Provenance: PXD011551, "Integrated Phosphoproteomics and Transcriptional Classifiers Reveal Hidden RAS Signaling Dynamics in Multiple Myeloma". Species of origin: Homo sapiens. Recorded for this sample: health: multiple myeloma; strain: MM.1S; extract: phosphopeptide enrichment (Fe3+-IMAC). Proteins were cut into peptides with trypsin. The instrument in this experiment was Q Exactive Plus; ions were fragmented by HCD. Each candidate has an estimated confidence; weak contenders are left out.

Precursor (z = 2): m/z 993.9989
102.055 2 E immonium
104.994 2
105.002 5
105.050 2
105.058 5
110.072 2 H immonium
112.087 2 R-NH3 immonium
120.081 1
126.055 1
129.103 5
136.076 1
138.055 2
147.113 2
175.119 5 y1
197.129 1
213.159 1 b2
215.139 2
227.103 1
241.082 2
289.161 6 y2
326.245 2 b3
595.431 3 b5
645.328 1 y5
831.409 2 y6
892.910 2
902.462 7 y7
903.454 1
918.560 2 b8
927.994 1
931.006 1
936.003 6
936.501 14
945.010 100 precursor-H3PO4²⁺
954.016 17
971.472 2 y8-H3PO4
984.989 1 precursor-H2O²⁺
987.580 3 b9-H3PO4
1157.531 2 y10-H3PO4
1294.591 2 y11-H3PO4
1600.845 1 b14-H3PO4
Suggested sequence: LVLIRHGES[Phospho]AWNLENR [99%]
PTMs: phosphorylation on S9
Molecular formula: C84H136N27O27P
Error: -0.2 ppm
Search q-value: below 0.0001
Protein match: Phosphoglycerate mutase 1 (PGAM1, P18669)
Neutral mass: 1985.983 Da